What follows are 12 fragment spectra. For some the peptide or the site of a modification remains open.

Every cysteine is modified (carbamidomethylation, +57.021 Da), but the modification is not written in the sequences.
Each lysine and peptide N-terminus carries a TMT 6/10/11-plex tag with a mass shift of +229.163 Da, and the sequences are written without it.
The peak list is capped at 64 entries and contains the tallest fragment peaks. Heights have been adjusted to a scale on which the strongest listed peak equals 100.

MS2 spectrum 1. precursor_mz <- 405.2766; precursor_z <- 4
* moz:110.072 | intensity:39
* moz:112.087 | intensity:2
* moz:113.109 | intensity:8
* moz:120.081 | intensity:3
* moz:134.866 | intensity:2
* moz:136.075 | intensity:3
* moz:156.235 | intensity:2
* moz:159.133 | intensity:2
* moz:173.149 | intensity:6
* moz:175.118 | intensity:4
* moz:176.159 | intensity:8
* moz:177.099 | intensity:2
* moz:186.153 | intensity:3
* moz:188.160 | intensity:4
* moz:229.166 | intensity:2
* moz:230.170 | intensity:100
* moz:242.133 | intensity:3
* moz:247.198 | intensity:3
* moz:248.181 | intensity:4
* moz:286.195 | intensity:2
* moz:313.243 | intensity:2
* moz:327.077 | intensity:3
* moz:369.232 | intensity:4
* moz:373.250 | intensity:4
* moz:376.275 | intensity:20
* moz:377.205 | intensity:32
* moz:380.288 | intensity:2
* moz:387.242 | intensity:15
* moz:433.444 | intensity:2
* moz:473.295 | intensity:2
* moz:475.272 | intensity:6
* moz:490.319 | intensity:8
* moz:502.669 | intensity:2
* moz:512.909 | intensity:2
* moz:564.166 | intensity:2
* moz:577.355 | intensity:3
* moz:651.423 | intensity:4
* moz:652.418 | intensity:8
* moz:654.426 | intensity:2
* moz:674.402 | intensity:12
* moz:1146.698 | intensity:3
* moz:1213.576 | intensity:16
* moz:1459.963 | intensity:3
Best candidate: no reliable match
Neutral mass: 1617.077 Da

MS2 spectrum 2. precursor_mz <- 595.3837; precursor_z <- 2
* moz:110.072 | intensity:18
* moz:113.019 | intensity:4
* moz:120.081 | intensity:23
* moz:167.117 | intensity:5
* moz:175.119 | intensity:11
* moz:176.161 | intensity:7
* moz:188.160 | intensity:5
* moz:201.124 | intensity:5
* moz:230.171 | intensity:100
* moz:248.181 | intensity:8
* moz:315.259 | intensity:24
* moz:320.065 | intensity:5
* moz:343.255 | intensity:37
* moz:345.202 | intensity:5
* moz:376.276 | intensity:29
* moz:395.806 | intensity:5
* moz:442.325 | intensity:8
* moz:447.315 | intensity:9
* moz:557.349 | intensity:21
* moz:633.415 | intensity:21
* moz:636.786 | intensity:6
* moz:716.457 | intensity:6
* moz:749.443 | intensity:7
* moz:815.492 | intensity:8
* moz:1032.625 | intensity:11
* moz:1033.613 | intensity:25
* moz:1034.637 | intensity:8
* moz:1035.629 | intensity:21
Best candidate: no reliable match
Neutral mass: 1188.753 Da

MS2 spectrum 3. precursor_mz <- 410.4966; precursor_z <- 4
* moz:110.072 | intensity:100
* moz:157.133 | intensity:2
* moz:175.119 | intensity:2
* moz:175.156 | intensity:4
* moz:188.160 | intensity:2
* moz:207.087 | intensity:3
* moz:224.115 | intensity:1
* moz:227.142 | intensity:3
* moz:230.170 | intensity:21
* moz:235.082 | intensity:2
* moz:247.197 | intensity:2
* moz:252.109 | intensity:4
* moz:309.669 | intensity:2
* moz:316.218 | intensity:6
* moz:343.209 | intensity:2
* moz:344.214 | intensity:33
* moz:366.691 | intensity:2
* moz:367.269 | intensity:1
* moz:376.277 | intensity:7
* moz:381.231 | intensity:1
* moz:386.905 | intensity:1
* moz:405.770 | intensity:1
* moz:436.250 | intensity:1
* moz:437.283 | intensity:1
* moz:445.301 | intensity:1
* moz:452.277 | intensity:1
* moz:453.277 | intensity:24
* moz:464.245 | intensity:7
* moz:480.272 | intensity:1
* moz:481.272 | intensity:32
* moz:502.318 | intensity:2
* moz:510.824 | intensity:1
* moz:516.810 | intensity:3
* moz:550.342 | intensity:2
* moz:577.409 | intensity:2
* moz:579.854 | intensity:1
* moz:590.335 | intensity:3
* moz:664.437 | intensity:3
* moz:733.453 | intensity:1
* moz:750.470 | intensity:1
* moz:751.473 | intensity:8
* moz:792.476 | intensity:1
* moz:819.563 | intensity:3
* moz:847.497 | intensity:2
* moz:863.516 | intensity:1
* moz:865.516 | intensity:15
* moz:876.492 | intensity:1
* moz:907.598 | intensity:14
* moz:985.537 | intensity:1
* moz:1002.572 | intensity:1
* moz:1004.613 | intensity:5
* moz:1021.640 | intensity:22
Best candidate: NHHNSSKK - very likely, 90%
Calculated monoisotopic mass: 1637.9570 Da; Bonds covered: 6 of 7; Protein match: Filaggrin (FLG, P20930); Residues: 176-183; Protein's organism: Homo sapiens; Neutral mass: 1637.957 Da
Fragment ions: Imm-H 110.072; internal HN-CO 224.115; whole tag 230.170; internal HN 252.109; b3(2+) 309.669; a1 316.218; b1 344.214; b4(2+) 366.691; y2(2+) 367.269; y1 376.277; y6(3+) 386.905; y4-H2O(2+) 445.301; a2 453.277; b2-NH3 464.245; b2 481.272; y5-H2O(2+) 502.318; y6(2+) 579.854; a3 590.335; y4 907.598; y5-NH3 1004.613; y5 1021.640

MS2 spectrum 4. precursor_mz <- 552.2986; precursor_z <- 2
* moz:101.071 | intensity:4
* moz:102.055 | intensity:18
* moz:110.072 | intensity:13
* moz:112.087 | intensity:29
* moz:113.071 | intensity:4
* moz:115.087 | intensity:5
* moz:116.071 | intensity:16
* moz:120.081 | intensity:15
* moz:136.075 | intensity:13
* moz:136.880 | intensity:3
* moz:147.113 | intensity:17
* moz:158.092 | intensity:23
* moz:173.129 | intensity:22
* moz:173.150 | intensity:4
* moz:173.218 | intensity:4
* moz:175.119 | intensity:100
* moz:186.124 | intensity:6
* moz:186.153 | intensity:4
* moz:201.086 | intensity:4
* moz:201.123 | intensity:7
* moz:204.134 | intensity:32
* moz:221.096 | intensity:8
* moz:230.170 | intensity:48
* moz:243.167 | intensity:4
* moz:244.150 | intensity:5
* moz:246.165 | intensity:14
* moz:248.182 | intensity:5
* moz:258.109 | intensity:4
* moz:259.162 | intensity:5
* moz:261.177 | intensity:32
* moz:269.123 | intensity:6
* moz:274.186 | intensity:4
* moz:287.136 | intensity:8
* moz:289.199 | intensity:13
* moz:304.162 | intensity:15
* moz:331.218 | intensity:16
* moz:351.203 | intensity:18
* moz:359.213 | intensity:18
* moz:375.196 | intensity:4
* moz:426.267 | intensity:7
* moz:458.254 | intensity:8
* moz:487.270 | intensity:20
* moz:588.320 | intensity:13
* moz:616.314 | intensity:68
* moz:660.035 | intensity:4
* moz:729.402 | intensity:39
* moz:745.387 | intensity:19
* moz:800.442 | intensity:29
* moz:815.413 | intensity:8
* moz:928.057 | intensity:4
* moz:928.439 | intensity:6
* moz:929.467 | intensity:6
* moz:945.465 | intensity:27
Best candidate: EQELAER - likely, 70%; alternatively something else - long shot, 30%
Neutral mass: 1102.583 Da
Fragment ions: Imm-Q 101.071; Imm-E 102.055; Imm-R-NH3 112.087; y1-NH3 158.092; y1 175.119; internal AE 201.086; whole tag 230.170; internal QE 258.109; y2-NH3 287.136; y2 304.162; a1 331.218; b1 359.213; y3 375.196; b2 487.270; a3 588.320; b3 616.314; b4 729.402; y6 745.387; b5 800.442; b6 929.467

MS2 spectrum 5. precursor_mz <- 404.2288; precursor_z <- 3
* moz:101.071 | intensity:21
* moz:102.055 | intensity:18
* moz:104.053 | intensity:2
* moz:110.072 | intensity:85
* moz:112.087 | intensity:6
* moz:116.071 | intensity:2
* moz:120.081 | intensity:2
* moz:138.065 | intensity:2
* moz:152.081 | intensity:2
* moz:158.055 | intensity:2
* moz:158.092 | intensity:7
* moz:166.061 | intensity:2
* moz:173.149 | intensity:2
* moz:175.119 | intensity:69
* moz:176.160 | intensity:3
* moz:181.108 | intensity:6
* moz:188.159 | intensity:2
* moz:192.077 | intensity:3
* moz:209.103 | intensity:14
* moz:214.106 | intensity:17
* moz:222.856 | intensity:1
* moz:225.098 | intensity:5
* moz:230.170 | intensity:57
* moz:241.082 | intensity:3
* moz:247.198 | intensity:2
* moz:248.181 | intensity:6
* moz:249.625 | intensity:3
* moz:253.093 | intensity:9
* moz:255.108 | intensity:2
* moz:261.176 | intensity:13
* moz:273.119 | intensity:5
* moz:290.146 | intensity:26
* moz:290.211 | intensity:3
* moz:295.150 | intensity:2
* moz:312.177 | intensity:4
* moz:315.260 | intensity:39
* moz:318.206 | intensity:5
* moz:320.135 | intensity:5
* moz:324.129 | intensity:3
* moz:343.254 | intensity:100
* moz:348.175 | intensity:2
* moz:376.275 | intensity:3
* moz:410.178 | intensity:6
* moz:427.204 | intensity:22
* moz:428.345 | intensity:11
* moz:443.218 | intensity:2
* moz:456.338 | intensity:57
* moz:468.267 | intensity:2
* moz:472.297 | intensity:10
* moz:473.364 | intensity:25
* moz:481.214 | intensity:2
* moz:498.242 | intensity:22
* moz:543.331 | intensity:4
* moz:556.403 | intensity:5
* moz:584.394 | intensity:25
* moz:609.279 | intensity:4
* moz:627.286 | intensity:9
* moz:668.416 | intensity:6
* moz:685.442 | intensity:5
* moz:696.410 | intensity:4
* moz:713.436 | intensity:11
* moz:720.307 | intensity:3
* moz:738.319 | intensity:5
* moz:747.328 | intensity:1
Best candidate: LLQEAHDR - near certain, 98%
Calculated monoisotopic mass: 1209.6669 Da; Bonds covered: 7 of 7; Protein match: Microtubule-associated serine/threonine-protein kinase 4 (MAST4, O15021); Residues: 449-456; Protein's organism: Homo sapiens; Neutral mass: 1209.665 Da
Fragment ions: Imm-Q 101.071; Imm-E 102.055; Imm-H 110.072; Imm-R-NH3 112.087; y1-NH3 158.092; y1 175.119; internal AH-CO 181.108; internal AH 209.103; y3(2+) 214.106; internal HD-CO 225.098; whole tag 230.170; y4(2+) 249.625; internal HD 253.093; y2-NH3 273.119; y2 290.146; a1 315.260; internal AHD 324.129; b1 343.254; y3-NH3 410.178; y3 427.204; a2 428.345; b2 456.338; y4-NH3 481.214; y4 498.242; a3 556.403; b3 584.394; y5-H2O 609.279; y5 627.286; a4 685.442; b4-NH3 696.410; b4 713.436; y6-NH3 738.319

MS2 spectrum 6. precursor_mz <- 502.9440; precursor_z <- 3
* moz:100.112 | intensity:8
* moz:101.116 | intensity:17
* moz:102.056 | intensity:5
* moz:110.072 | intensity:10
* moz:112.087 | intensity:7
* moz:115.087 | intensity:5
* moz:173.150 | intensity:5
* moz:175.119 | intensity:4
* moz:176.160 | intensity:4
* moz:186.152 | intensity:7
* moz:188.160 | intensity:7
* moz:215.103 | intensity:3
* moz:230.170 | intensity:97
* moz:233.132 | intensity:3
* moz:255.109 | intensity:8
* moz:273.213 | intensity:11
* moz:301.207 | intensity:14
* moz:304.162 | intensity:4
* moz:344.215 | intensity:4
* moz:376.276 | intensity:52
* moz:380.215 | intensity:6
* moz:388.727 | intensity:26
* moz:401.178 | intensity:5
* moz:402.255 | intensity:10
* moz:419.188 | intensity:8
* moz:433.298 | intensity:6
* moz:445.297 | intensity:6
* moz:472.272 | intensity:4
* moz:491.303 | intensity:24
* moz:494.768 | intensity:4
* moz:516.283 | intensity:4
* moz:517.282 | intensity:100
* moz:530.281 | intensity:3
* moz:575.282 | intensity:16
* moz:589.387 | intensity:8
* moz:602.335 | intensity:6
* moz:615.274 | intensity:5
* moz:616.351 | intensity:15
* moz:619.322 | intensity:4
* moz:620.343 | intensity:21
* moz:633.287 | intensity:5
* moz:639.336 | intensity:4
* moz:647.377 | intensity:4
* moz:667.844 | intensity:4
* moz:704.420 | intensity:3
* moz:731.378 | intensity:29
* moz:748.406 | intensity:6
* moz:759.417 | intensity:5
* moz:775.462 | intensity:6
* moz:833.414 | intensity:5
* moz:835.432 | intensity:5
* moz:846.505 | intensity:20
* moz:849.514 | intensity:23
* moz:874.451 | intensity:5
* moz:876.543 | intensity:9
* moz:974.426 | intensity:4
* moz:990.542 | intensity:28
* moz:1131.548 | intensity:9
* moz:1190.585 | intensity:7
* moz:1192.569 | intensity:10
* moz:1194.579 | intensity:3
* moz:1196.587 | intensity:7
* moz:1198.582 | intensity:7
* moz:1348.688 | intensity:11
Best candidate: ATDVDREDK - near certain, 99%
Calculated monoisotopic mass: 1505.8091 Da; Bonds covered: 8 of 8; Protein match: Ephrin type-A receptor 1 (EPHA1, P21709); Residues: 585-593; Protein's organism: Homo sapiens; Neutral mass: 1505.810 Da
Fragment ions: Imm-E 102.056; Imm-R-NH3 112.087; internal DV 215.103; whole tag 230.170; a1 273.213; b1 301.207; y1 376.276; y4-NH3(2+) 380.215; y4(2+) 388.727; internal DRE 401.178; b2 402.255; y2 491.303; b3 517.282; y3-H2O 602.335; b4 616.351; y3 620.343; b5 731.378; y4-NH3 759.417; y5-NH3 874.451; y6 990.542; b8 1131.548

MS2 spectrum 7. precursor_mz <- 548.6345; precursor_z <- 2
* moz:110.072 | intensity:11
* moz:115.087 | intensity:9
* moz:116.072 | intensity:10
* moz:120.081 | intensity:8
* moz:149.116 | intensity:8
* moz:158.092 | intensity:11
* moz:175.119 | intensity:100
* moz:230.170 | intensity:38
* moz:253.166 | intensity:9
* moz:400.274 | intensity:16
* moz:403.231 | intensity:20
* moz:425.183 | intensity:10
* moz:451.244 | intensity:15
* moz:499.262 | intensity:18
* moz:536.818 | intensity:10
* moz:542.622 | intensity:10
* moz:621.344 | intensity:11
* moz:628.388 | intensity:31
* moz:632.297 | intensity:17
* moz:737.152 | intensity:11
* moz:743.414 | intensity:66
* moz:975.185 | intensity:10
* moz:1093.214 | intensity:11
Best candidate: unknown
Neutral mass: 1095.254 Da

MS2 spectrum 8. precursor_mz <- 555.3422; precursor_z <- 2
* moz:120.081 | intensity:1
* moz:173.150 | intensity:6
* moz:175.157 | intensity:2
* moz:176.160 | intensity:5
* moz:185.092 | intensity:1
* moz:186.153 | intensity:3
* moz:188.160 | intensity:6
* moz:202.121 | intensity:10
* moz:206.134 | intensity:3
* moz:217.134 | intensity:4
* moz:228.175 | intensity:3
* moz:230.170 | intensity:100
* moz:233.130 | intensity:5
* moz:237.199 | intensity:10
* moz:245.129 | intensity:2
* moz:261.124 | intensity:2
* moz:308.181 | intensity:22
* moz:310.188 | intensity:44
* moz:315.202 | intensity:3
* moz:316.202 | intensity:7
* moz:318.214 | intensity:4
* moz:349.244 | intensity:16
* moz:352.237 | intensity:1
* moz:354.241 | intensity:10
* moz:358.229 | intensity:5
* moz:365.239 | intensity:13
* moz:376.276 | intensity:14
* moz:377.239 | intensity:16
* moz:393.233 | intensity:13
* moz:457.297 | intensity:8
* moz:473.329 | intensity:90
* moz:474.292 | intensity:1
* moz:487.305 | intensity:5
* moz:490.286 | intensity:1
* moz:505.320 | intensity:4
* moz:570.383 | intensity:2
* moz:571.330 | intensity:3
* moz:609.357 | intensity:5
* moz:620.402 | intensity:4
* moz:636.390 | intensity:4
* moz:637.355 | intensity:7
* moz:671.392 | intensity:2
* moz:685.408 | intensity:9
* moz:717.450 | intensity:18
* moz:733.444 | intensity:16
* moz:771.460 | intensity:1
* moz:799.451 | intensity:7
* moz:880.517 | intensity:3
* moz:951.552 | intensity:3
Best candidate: unidentified
Neutral mass: 1108.670 Da

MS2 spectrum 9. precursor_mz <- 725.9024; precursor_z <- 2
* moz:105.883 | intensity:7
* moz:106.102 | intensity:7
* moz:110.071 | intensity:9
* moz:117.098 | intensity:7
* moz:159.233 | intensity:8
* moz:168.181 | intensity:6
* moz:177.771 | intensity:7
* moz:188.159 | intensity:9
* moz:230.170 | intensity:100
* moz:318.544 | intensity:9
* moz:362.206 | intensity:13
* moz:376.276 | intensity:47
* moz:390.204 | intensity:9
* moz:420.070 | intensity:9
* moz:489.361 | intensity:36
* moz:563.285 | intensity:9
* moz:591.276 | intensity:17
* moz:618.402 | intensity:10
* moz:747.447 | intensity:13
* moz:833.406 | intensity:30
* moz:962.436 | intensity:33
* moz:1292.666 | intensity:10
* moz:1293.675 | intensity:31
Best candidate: CNSLEEIK - very likely, 90%
Calculated monoisotopic mass: 1449.7903 Da; Bonds covered: 6 of 7; Protein match: Spectrin alpha chain, non-erythrocytic 1 (SPTAN1, Q13813); Residues: 2120-2127; Protein's organism: Homo sapiens; Neutral mass: 1449.790 Da
Fragment ions: whole tag 230.170; a1 362.206; y1 376.276; b1 390.204; y2 489.361; a3 563.285; b3 591.276; y3 618.402; y4 747.447; b5 833.406; b6 962.436

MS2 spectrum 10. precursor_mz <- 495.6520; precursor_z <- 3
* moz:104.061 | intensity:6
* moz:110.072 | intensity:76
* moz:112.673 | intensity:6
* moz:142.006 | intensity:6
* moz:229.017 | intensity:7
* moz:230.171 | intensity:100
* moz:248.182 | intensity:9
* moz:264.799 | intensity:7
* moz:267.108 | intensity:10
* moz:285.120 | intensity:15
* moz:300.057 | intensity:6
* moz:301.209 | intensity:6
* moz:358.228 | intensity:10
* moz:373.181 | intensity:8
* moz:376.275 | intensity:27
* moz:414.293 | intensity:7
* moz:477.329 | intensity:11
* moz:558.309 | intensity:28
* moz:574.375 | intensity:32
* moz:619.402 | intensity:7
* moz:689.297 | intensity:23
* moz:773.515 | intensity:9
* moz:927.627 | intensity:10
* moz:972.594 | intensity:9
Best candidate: none found
Neutral mass: 1483.934 Da

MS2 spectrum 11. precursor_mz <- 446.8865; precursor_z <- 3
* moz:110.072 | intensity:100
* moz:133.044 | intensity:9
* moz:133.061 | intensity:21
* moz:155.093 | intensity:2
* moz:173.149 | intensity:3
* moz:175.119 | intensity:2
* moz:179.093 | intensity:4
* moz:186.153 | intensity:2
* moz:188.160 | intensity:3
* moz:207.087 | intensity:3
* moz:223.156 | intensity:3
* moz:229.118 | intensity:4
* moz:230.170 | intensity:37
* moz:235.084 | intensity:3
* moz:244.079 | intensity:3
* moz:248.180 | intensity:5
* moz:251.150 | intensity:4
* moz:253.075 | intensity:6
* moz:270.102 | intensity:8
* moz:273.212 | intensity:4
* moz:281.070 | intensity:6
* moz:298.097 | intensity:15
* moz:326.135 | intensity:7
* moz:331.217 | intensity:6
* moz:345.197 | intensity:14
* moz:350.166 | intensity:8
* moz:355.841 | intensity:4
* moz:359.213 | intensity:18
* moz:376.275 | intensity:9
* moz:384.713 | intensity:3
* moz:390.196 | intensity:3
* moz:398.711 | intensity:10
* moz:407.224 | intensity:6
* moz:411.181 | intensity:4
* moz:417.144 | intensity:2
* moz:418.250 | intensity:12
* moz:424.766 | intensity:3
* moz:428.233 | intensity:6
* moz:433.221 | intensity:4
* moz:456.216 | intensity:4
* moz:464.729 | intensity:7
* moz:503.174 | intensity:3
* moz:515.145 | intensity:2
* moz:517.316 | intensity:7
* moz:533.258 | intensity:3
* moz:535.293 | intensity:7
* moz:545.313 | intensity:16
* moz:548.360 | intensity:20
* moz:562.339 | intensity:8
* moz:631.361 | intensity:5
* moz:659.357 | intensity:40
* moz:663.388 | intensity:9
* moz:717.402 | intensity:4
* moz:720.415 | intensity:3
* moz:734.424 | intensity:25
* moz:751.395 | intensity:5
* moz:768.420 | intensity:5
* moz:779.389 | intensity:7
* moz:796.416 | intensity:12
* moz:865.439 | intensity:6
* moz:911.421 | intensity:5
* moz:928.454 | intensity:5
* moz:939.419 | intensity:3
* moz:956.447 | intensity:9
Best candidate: none found
Neutral mass: 1337.638 Da

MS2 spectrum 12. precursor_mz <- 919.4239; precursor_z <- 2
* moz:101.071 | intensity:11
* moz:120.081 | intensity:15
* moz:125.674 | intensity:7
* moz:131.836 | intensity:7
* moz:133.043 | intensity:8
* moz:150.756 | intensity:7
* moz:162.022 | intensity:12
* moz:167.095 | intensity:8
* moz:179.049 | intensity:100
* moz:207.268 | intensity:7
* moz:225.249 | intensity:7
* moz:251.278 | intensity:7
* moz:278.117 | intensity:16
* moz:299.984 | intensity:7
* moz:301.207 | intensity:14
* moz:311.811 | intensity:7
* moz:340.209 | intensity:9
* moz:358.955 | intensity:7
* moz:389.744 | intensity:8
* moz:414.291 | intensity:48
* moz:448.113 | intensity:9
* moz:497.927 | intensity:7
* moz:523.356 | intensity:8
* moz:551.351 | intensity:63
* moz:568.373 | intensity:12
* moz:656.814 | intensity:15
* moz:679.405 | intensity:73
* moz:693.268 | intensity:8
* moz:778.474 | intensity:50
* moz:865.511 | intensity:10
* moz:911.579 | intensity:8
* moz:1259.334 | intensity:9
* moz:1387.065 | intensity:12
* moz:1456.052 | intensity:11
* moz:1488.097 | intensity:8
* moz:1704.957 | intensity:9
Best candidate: unidentified
Neutral mass: 1836.833 Da

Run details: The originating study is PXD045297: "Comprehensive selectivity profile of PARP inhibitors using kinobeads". The origin of the sample is Homo sapiens. Lysate mix (HEK293, K-562, placenta, HepG2) incubated with kinobeads and inhibitor dose series (30 uM start, 5-fold dilution); TMT labelled, no offline fractionation, Orbitrap LC-MS/MS. The proteins underwent trypsin digestion.